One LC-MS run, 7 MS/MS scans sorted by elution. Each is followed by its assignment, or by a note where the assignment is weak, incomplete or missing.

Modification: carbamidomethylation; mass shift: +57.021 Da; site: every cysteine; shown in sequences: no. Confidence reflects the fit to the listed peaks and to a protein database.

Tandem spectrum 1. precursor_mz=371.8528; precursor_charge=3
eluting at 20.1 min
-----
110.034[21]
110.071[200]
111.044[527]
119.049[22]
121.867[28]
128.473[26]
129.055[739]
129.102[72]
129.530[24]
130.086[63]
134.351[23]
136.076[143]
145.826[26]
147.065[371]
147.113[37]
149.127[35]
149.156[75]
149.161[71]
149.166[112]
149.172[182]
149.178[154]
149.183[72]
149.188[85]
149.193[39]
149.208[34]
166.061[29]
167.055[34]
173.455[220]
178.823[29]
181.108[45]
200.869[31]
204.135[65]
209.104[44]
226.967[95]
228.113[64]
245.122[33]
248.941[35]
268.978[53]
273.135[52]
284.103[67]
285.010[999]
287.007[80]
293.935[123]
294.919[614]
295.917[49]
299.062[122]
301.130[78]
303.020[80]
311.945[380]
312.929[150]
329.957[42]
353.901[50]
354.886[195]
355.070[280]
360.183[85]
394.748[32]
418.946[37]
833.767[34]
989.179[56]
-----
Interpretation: not identified
Measured neutral mass: 1112.537 Da

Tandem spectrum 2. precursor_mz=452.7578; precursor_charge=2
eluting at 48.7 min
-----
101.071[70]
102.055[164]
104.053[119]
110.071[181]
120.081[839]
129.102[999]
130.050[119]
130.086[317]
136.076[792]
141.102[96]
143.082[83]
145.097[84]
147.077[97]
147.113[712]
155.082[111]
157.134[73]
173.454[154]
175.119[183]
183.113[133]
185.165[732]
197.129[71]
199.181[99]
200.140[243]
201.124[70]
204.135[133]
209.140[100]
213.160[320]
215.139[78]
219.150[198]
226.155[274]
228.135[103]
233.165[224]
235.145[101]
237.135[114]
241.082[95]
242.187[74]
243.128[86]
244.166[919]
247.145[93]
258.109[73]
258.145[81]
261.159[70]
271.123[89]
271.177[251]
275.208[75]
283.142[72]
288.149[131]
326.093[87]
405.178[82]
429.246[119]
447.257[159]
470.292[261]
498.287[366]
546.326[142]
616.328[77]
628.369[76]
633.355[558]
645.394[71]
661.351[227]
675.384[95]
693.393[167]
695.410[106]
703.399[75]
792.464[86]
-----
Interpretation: RMPLYPK (toss-up, 55%) or something unlisted (toss-up, 45%)
Measured neutral mass: 903.501 Da
Fragment assignments: M immonium (104.05); y_1-H2O (129.10); y_1-NH3 (130.09); Y immonium (136.08); y_1 (147.11); y_2-H2O (226.16); y_2 (244.17); b_2-NH3 (271.12); b_2 (288.15); a_4 (470.29); b_4 (498.29); a_5 (633.36); b_5 (661.35)

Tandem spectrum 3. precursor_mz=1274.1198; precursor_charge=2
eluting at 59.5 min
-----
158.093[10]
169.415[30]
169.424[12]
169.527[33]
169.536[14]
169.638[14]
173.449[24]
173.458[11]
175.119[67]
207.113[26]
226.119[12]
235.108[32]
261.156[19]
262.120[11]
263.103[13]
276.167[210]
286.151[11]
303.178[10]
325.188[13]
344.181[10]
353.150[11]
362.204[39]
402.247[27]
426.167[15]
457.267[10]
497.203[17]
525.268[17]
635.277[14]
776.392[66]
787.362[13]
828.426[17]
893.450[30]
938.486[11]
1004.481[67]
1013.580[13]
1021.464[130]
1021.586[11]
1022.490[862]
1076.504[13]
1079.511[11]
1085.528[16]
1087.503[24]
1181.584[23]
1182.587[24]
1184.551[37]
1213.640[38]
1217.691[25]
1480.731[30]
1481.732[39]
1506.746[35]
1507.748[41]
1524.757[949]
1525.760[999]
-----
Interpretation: none found
Measured neutral mass: 2546.225 Da

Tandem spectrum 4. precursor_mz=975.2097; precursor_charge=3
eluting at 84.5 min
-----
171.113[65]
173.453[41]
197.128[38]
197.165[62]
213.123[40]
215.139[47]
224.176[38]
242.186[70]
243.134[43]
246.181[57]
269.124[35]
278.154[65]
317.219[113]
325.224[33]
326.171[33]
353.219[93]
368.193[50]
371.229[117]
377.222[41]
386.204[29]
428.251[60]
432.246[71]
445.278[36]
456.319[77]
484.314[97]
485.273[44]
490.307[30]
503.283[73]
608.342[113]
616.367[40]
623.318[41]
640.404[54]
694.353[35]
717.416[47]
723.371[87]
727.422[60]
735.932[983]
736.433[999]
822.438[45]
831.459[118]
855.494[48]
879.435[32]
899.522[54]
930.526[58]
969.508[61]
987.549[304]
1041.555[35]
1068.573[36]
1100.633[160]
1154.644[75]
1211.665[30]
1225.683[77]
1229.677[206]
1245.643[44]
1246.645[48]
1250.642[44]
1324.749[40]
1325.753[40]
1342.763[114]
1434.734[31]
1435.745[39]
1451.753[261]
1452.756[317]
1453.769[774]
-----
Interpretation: no peptide assigned
Measured neutral mass: 2922.607 Da

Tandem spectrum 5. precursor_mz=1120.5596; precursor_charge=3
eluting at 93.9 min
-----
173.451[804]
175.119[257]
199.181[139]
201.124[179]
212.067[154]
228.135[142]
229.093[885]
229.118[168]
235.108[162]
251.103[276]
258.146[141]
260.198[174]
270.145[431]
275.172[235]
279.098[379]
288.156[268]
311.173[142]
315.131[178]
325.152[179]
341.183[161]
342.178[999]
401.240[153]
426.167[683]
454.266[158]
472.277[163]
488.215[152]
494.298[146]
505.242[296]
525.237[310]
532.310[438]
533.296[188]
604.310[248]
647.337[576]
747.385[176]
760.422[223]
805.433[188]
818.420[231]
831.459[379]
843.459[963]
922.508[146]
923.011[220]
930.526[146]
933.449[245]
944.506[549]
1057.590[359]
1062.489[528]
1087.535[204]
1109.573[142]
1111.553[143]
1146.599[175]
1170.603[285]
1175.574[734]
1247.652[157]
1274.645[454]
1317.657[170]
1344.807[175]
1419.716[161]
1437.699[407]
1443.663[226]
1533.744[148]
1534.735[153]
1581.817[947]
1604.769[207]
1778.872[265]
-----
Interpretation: unidentified
Measured neutral mass: 3358.657 Da

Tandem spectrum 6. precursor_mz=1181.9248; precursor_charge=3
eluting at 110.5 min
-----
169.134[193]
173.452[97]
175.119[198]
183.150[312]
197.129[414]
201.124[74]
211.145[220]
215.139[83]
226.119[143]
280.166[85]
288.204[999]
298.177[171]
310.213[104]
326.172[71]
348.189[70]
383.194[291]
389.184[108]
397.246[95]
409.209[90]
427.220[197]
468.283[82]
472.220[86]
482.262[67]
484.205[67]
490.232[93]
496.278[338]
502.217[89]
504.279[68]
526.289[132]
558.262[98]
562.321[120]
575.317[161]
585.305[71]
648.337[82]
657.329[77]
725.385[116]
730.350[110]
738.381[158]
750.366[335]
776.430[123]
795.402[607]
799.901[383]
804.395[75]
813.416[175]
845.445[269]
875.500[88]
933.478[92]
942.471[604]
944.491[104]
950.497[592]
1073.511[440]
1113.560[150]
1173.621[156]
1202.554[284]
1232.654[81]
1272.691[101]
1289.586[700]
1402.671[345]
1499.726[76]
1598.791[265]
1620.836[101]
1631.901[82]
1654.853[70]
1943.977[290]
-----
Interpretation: no reliable match
Measured neutral mass: 3542.753 Da

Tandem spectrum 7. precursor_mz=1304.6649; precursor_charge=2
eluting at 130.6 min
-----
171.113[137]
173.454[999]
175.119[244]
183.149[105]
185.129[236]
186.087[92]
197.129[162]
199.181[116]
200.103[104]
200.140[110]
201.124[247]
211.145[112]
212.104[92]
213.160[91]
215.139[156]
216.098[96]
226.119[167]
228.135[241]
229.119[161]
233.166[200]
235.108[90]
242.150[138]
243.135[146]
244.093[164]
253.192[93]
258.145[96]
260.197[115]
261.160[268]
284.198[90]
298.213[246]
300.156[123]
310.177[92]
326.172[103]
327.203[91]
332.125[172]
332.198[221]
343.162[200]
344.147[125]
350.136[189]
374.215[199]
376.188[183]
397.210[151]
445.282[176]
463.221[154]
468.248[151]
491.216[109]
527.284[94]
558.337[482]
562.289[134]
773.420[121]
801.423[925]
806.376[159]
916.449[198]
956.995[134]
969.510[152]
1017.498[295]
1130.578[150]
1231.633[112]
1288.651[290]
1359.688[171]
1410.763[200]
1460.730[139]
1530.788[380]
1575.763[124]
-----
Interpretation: not identified
Measured neutral mass: 2607.315 Da

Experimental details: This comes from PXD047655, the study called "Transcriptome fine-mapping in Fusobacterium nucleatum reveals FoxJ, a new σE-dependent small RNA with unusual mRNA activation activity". Organism: Fusobacterium nucleatum subsp. nucleatum ATCC 23726. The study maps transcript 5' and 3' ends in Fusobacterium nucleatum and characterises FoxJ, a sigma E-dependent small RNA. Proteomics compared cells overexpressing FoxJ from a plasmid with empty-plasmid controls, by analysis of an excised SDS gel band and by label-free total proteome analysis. Protease: trypsin. Tandem mass spectra were obtained on Orbitrap Fusion by means of HCD fragmentation.